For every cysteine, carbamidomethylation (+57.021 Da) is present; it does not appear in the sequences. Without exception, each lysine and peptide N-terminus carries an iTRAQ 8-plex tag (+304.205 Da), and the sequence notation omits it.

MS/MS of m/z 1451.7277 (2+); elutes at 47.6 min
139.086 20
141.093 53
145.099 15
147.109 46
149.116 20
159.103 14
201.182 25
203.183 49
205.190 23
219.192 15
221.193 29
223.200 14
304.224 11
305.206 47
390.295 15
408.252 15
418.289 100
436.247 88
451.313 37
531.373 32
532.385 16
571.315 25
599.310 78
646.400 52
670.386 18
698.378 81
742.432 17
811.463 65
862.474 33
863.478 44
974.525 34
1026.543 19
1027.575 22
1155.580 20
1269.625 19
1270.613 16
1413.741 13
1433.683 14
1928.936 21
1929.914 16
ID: MYVLYPSSEDRDDWVYQK
Match confidence: very strong
Other contenders: none close
Precursor error: -2.1 ppm
Explained intensity: 40%
Bond coverage: 9 of 17
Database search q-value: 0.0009
Protein: VCBS repeat-containing protein (C7M84_000902, A0A423TV81)
Location: 338-355
Neutral mass: 2901.441 Da
Annotation: a(1) 408.25, b(1) 436.25, y(1) 451.31, a(2) 571.32, b(2) 599.31, a(3) 670.39, b(3) 698.38, y(3) 742.43, b(4) 811.46, b(5) 974.53, y(5) 1027.58, y(8) 1413.74, y(13) 1928.94

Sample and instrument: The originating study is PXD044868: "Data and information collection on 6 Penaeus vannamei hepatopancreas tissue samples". Organism: Penaeus vannamei. Sample conditions: material: hepatopancreas; treatment: white spot syndrome virus infection; time: 12 h post infection. Digestion protease: trypsin. Note that the instrument was Q Exactive HF.